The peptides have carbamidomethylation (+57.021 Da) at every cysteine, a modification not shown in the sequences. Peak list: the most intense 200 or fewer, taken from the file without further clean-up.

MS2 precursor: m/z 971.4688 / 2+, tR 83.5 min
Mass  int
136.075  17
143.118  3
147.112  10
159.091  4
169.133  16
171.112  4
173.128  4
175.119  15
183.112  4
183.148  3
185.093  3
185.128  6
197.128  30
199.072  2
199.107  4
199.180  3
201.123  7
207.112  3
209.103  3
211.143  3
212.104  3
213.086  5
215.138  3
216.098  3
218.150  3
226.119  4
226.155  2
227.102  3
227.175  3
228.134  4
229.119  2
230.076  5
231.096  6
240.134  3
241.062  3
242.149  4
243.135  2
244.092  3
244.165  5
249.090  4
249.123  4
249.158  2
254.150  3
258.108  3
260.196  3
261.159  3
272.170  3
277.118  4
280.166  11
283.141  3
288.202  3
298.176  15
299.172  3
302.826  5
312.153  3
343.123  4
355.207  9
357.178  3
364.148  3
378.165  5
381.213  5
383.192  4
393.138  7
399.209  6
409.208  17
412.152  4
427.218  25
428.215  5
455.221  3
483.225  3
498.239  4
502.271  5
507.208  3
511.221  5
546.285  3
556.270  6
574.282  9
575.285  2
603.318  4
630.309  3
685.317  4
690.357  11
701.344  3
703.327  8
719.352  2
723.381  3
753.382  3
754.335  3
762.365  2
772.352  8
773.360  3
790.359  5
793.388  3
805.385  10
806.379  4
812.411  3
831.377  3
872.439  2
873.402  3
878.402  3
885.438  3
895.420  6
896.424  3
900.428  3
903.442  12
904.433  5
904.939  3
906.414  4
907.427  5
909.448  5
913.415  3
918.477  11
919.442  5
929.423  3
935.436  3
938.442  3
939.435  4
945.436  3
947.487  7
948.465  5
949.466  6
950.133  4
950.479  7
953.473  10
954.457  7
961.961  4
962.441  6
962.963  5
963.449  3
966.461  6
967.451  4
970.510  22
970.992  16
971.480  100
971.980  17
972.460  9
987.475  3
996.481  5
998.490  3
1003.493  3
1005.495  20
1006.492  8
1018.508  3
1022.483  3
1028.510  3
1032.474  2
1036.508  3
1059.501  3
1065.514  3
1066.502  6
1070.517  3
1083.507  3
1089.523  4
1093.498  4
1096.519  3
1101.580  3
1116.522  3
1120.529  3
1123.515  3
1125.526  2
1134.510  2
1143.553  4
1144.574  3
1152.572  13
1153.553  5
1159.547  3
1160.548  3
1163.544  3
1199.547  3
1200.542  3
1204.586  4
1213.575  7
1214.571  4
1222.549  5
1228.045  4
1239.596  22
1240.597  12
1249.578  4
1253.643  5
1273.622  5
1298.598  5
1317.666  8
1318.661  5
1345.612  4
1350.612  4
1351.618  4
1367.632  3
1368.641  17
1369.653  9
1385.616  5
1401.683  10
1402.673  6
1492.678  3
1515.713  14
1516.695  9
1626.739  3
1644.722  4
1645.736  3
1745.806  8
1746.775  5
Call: [Delta:H(2)C(2)]-VATEFESFSLDSTFHAK, 0.90
PTMs: an acetaldehyde adduct on the N-terminus
Theoretical neutral mass: 1940.9156 Da
Explained intensity: 36%
Bonds covered: 15 of 16
From protein: Caspase-3 (Casp3, P70677)
Location: 243-259
Observed mass: 1940.923 Da
Stretches of unproven order: V1-A2
Peaks accounted for:
147.112  y1
169.133  a2
197.128  b2
201.123  y2-NH3
209.103  int(HA)
213.086  int(TE-H2O)
218.150  y2
229.119  int(LD)
231.096  int(TE)
249.123  int(TF)
277.118  int(EF)
280.166  b3-H2O
298.176  b3
355.207  y3
364.148  int(FES)
378.165  int(TEF)
409.208  b4-H2O
427.218  b4
502.271  y4
507.208  int(TEFE)
511.221  int(FESF)
556.270  b5-H2O
574.282  b5
575.285  b5 isotope
603.318  y5
685.317  b6-H2O
690.357  y6
703.327  b6
762.365  a7
772.352  b7-H2O
773.360  b7-H2O isotope
790.359  b7
805.385  y7
873.402  y15++
918.477  y8
962.441  p-H2O++
962.963  p-NH3++
987.475  y9-H2O
1005.495  y9
1006.492  y9 isotope
1152.572  y10
1239.596  y11
1240.597  y11 isotope
1350.612  y12-H2O
1351.618  y12-H2O isotope
1368.641  y12
1369.653  y12 isotope
1515.713  y13
1626.739  y14-H2O
1745.806  y15

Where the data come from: The sample material stems from Mus musculus. The protease used was trypsin. Ions fragmented via HCD.